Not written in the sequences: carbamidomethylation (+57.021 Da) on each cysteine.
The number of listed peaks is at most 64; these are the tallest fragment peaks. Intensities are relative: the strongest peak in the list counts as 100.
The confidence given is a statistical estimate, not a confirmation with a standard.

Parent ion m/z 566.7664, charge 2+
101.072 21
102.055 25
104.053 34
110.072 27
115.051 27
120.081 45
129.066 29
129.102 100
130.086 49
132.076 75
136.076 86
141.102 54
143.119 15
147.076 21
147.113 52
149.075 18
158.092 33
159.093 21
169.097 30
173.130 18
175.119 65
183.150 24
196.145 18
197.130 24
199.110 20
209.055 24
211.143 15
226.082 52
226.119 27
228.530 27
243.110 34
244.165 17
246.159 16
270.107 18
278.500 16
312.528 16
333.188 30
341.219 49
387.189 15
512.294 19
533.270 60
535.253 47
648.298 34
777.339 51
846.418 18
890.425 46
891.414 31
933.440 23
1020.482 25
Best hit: NQLEDAESAR (prob. 99%)
Chemical formula: C44H73N15O20; Calculated mass: 1131.5156 Da; Mass error: +2.3 ppm; Bonds covered: 7 of 9; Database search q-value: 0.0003; Protein: Myosin heavy chain-like, isoform B (Mhcl, Q8INC3); Order taken from the database: N1-Q2, A6-E7
Fragment assignments:
101.072 21 imm Q
102.055 25 imm E
104.053 34 ?
110.072 27 ?
115.051 27 ?
120.081 45 ?
129.066 29 ?
129.102 100 ?
130.086 49 ?
132.076 75 ?
136.076 86 ?
141.102 54 ?
143.119 15 ?
147.076 21 ?
147.113 52 ?
149.075 18 ?
158.092 33 y1-NH3+
159.093 21 ?
169.097 30 ?
173.130 18 ?
175.119 65 y1+
183.150 24 ?
196.145 18 ?
197.130 24 ?
199.110 20 ?
209.055 24 ?
211.143 15 ?
226.082 52 b2-NH3+
226.119 27 ?
228.530 27 ?
243.110 34 b2+
244.165 17 ?
246.159 16 y2+
270.107 18 ?
278.500 16 ?
312.528 16 ?
333.188 30 y3+
341.219 49 ?
387.189 15 ?
512.294 19 ?
533.270 60 y5+
535.253 47 ?
648.298 34 y6+
777.339 51 y7+
846.418 18 ?
890.425 46 y8+
891.414 31 ?
933.440 23 ?
1020.482 25 ?

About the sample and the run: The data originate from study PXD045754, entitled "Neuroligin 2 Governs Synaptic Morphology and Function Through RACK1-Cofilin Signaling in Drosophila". This sample is of Drosophila melanogaster origin. Sample details: extract: affinity pull-down. Proteins were cut into peptides with trypsin. Instrument and fragmentation method: Q Exactive, HCD.